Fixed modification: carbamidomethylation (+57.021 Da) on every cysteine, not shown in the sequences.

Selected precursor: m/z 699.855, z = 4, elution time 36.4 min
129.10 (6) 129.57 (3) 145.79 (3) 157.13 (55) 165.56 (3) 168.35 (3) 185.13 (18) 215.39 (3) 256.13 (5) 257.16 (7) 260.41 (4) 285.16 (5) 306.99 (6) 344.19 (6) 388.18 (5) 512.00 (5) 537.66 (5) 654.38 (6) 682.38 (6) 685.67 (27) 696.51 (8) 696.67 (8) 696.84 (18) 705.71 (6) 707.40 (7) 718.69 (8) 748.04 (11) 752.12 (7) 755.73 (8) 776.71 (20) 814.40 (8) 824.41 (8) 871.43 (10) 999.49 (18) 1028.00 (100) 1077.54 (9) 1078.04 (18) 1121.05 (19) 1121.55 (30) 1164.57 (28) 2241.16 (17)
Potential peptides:
1) AIGGGLSSVGGGSSTIKYTTTSSSSRKSY, probable
Modifications: none | Elemental formula: C117H194N34O45 | Share of listed intensity explained: 68% | Bonds covered: 7 of 28 | Order not shown by the fragments: A1-I2, G3-L6, G11-S22, S23-Y29
Fragment matches: a2 at 157.13 | b2 at 185.13 | int IGGG at 285.16 | y20^3+ at 685.67 | y21^3+ at 718.69 | y23^3+ at 776.71 | y7 at 814.40 | y27^3+ at 871.43 | y19^2+ at 999.49 | y20^2+ at 1028.00 | y21^2+ at 1077.54 | y21^2+ M+1 at 1078.04 | y22^2+ at 1121.05 | y22^2+ M+1 at 1121.55 | y23^2+ at 1164.57

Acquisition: The sample was prepared from Homo sapiens. Fragmentation: HCD.